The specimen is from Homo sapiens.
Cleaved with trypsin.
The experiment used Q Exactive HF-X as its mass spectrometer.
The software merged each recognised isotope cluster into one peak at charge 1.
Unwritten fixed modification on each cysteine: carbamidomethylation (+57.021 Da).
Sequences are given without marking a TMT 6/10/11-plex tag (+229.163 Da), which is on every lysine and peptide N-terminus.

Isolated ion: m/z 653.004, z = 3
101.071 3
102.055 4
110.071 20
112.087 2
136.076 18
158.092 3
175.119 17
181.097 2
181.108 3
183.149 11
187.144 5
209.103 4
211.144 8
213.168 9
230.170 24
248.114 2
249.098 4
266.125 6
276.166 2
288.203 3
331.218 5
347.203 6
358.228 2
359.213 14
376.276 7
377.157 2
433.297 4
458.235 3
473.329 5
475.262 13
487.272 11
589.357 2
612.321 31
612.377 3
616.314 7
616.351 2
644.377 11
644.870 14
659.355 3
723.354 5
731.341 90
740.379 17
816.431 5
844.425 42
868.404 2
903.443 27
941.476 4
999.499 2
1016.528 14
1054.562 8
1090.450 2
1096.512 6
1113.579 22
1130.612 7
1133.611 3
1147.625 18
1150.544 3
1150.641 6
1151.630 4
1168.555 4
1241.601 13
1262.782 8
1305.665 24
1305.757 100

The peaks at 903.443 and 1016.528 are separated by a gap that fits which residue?
The interval measures 113.085 and matches leucine or isoleucine (L/I), residue mass 113.084.

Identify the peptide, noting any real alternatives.
EQEDLPLYQHQATR
How sure: 99%

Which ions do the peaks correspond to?
Q immonium 101.071; E immonium 102.055; H immonium 110.071; R-NH3 immonium 112.087; Y immonium 136.076; y1-NH3 158.092; y1 175.119; int. LP-CO 183.149; int. LP 211.144; cleaved tag 230.170; int. QH 266.125; y2 276.166; a1 331.218; y3 347.203; b1 359.213; y4-NH3 458.235; y4 475.262; b2 487.272; y5 612.321; b3 616.314; y6-NH3 723.354; b4 731.341; y6 740.379; a5 816.431; b5 844.425; y7 903.443; b6 941.476; y8-NH3 999.499; y8 1016.528; b7 1054.562; y9 1113.579

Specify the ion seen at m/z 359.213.
m/z 359.213 corresponds to b1, i.e. the first residue (E), charge 1+.

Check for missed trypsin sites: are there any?
None were missed.

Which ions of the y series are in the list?
y1, y2, y3, y4, y5, y6, y7, y8 and y9.